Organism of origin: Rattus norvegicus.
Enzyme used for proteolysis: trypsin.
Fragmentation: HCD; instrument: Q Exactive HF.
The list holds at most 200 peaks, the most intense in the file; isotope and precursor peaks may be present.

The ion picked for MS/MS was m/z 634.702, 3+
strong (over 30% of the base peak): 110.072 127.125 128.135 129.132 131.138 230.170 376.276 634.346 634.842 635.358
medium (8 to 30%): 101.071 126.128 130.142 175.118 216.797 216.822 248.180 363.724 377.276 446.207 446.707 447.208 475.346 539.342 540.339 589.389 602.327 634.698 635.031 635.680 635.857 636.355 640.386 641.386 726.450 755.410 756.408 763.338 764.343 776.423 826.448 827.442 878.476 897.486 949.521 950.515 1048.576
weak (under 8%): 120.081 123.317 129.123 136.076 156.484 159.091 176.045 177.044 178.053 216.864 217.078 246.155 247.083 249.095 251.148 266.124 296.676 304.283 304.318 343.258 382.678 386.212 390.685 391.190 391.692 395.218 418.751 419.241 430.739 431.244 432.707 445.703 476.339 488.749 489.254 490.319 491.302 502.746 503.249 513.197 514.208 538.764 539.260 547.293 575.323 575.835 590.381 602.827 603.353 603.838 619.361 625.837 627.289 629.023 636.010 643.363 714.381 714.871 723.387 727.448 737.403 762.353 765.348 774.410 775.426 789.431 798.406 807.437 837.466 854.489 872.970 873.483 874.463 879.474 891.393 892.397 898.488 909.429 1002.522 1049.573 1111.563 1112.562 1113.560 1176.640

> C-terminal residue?
That is lysine (K).

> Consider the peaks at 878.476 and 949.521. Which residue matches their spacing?
Measured gap 71.045 versus residue mass 71.037: a match to alanine (A).

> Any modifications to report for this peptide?
Yes. Modification list: a TMT 6/10/11-plex tag on the N-terminus and a TMT 6/10/11-plex tag on K13.

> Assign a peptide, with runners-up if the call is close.
[+229.1629]-FIETSAAVQHNVK[+229.1629] - 99%

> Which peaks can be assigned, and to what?
* 101.071 = immonium Q
* 110.072 = immonium H
* 120.081 = immonium F
* 126.128 = reporter ion
* 127.125 = reporter ion
* 128.135 = reporter ion
* 129.132 = reporter ion
* 130.142 = reporter ion
* 131.138 = reporter ion
* 230.170 = cleaved tag
* 363.724 = y4++
* 376.276 = y1
* 377.276 = y1 13C
* 419.241 = y5-NH3++
* 475.346 = y2
* 490.319 = b2
* 589.389 = y3
* 619.361 = b3
* 629.023 = precursor-NH3+++
* 634.698 = precursor+++
* 635.031 = precursor+++ 13C
* 714.381 = b11++
* 726.450 = y4
* 727.448 = y4 13C
* 755.410 = b12-NH3++
* 789.431 = b5-H2O
* 807.437 = b5
* 837.466 = y5-NH3
* 854.489 = y5
* 878.476 = b6
* 879.474 = b6 13C
* 949.521 = b7
* 1048.576 = b8
* 1049.573 = b8 13C
* 1176.640 = b9
Likely interfering peptide: [+229.1629]-TSELNLDQFHDK[+229.1629] (3+), giving y2 491.302, b3 547.293, b5 774.410, y4 775.426, b7 1002.522